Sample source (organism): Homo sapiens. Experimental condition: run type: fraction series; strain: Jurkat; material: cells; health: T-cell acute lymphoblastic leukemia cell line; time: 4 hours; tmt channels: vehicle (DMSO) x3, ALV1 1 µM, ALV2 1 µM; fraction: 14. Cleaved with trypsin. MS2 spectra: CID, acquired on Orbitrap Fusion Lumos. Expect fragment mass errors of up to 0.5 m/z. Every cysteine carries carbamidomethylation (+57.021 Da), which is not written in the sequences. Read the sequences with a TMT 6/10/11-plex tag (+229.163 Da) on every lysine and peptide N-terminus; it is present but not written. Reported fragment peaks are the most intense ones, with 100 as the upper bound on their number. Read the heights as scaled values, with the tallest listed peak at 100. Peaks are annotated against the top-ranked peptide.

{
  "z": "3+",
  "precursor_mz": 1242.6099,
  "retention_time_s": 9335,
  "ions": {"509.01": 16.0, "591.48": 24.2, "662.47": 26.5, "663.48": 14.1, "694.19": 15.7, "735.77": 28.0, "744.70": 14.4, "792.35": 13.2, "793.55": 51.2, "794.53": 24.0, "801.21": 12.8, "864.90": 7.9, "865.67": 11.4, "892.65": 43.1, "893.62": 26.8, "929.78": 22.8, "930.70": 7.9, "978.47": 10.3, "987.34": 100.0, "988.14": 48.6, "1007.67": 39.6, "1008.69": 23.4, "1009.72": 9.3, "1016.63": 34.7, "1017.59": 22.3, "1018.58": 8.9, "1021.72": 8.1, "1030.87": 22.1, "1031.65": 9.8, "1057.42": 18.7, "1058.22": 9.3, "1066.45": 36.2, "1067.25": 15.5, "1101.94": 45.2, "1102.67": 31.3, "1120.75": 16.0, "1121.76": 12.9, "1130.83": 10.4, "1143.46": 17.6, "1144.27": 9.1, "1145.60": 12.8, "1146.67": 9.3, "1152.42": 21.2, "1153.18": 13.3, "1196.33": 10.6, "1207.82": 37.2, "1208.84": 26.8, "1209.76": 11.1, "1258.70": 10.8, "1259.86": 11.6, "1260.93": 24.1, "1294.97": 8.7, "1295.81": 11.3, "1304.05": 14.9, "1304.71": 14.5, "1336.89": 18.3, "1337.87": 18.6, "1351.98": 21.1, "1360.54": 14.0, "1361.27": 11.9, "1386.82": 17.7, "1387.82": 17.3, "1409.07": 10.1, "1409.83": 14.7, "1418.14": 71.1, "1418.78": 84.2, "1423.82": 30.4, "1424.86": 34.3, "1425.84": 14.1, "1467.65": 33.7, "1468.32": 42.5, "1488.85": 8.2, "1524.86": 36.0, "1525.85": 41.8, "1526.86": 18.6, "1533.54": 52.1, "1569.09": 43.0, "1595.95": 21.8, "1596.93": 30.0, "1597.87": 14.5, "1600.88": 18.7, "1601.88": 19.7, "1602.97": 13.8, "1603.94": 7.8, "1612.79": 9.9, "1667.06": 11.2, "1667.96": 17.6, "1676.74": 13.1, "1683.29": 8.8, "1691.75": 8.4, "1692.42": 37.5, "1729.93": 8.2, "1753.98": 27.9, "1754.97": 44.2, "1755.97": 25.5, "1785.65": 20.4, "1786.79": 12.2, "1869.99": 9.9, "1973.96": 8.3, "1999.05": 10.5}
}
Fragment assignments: 509.01: b7^2; 591.48: y3; 662.47: y4; 663.48: y4+i; 694.19: b10^2; 744.70: b11^2; 793.55: y5; 794.53: y5+i; 801.21: b12^2; 864.90: b13^2; 892.65: y6; 893.62: y6+i; 929.78: b14^2; 987.34: b15^2; 1007.67: y7; 1008.69: y7+i; 1016.63: b7; 1017.59: b7+i; 1021.72: b16-H2O^2; 1030.87: b16^2; 1066.45: b17^2; 1101.94: b18^2; 1102.67: y8-H2O; 1120.75: y8; 1121.76: y8+i; 1145.60: b8; 1146.67: b8+i; 1152.42: b19^2; 1207.82: y9; 1208.84: y9+i; 1258.70: b9; 1304.05: b22^2; 1336.89: y10; 1337.87: y10+i; 1360.54: b23^2; 1386.82: b10; 1387.82: b10+i; 1418.14: b24^2; 1423.82: y11; 1467.65: b25^2; 1524.86: y12; 1525.85: y12+i; 1595.95: y13; 1600.88: b12; 1601.88: b12+i; 1667.06: y14 or b29-H2O^2; 1691.75: y29^2; 1753.98: y15
Peptide call: DRPSESDELQTIQEDSAATSESLDVMASQK 99%
PTMs: only the fixed ones
Calculated mass: 3724.7991 Da
Error: +2.4 ppm
Matched intensity: 56%
Cleavages seen: 22 of 29
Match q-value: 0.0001
Residues the ladder does not order: R2-D7, S28-K30